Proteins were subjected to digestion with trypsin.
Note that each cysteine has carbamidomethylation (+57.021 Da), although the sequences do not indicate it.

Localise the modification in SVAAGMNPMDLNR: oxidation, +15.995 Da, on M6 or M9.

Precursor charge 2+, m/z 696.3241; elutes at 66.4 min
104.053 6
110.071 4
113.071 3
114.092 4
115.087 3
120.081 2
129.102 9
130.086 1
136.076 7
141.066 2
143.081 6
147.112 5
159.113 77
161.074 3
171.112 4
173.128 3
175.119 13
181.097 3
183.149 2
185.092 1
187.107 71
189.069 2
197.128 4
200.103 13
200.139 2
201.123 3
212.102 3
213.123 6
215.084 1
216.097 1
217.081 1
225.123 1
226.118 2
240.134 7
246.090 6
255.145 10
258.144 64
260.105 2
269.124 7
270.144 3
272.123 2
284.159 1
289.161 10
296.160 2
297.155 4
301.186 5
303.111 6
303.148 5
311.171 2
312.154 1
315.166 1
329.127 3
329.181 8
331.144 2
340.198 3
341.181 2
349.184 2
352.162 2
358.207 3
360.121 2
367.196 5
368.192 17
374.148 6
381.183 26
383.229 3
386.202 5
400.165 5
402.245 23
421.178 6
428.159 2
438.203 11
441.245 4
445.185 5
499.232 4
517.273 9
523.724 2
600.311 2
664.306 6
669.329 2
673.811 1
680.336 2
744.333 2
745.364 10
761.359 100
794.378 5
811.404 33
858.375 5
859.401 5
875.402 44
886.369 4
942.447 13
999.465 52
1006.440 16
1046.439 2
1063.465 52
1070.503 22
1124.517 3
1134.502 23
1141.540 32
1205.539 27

For y6^2 at 381.183, y6 at 761.359 and y7 at 875.402, M9 gives a match and placement on M6 gives none. site: M9 | peptide: SVAAGMNPM[+15.9949]DLNR.

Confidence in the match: very strong, 99%
Peak labels: 761.359 y6, 159.113 a2, 187.107 b2, 258.144 b3, 1063.465 y9, 999.465 y9-CH4SO, 875.402 y7, 811.404 y7-CH4SO, 1141.540 y11-CH4SO, 1205.539 y11, 381.183 y6^2, 1134.502 y10, 402.245 y3, 1070.503 y10-CH4SO, 368.192 b5-H2O, 1006.440 y8, 200.103 int. AAG, 942.447 y8-CH4SO, 175.119 y1, 438.203 y7^2, 289.161 y2, 517.273 y4, 329.181 b4, 240.134 b3-H2O, 303.111 int. GMN, 374.148 int. AGMN, 143.081 int. AA, 246.090 int. MN, 104.053 imm. M, 664.306 y5, 386.202 b5, 858.375 y7-NH3, 400.165 int. GMNP, 301.186 a4, 171.112 int. VA, 499.232 b6-H2O, 161.074 int. GM-CO, 115.087 int. AA-CO, 358.207 a5, 212.102 int. NP, 331.144 int. AAGM, 189.069 int. GM, 360.121 int. PM[+15.9949]D, 260.105 int. AGM, 600.311 y5-CH4SO, 1046.439 y9-NH3, 349.184 y6-CH4SO^2, 311.171 b4-H2O, 523.724 y9-NH3^2, 744.333 y6-NH3